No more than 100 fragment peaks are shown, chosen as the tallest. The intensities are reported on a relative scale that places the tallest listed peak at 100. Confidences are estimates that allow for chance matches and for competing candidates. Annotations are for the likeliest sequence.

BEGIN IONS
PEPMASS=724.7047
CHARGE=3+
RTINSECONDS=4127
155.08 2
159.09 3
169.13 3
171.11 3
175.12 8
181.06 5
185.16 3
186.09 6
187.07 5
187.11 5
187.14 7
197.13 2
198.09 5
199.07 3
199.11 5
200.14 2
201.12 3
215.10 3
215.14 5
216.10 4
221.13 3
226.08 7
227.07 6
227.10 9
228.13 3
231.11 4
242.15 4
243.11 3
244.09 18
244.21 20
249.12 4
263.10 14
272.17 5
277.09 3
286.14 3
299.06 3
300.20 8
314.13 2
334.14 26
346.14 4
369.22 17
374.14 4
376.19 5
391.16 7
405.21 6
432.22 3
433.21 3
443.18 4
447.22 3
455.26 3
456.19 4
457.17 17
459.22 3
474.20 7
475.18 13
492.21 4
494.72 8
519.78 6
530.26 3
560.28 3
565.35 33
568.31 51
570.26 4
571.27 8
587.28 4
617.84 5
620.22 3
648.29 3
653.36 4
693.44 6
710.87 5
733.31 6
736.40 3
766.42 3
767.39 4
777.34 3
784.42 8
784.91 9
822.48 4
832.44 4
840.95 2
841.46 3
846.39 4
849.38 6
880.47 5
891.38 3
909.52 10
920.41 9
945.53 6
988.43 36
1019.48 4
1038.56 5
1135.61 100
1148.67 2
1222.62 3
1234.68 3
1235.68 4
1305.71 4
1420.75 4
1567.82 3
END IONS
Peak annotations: y1 +R at 175.12, y2 +P at 272.17, y3 +P at 369.22, y5 +PV at 565.35, y6 +K at 693.44, y7 +E at 822.48, y8 +S at 909.52, y8++ at 455.26, y9 +E at 1038.56, y9++ at 519.78, y10 +P at 1135.61, y10++ at 568.31, y11 +V at 1234.68, y11++ at 617.84, y12 +A at 1305.71, y12++ at 653.36, y13 +D at 1420.75, y13++ at 710.87, y14 +F at 1567.82, y14++ at 784.42, y15++ +I at 840.95, b2 +QD at 244.09, b3 +F at 391.16, b4 +T at 492.21, y15-NH3++ at 832.44, b2-H2O at 226.08, b2-NH3 at 227.07, b3-NH3 at 374.14, b4-H2O at 474.20, b4-NH3 at 475.18, b5-H2O at 587.28, b7-H2O at 849.38, b8-H2O at 920.41, b9-H2O at 1019.48, a2 at 216.10, VP-CO internal at 169.13, AV internal at 171.11, DA internal at 187.07, TI-CO internal at 187.14, VP internal at 197.13, PE-CO internal at 199.11, TI internal at 215.14, FT-CO internal at 221.13, PE internal at 227.10, FT-H2O internal at 231.11, FT internal at 249.12, DF internal at 263.10, DAV internal at 286.14, PES internal at 314.13, FDA internal at 334.14, IFD internal at 376.19, FDAV internal at 433.21, PESE internal at 443.18, IFDA internal at 447.22, PESEK internal at 571.27, y15++ isotope at 841.46, y11 isotope at 1235.68
Match: QDFTIFDAVPESEKPVPPR 99%
Calculated monoisotopic mass: 2171.0899 Da
Error: +1.1 ppm
Backbone bonds with an ion: 16 of 18
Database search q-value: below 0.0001
Taxon: Entamoeba histolytica

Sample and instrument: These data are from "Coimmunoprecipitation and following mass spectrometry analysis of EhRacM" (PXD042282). Biological source: Entamoeba histolytica HM-1:IMSS. Sample conditions: strain: HM-1:IMSS; material: trophozoites; genotype: HA-EhRacM overexpression; treatment: DSP crosslinking; medium: BIS medium; extract: anti-HA co-immunoprecipitation eluate. Cleavage enzyme: trypsin. Instrument used: Orbitrap Fusion Lumos.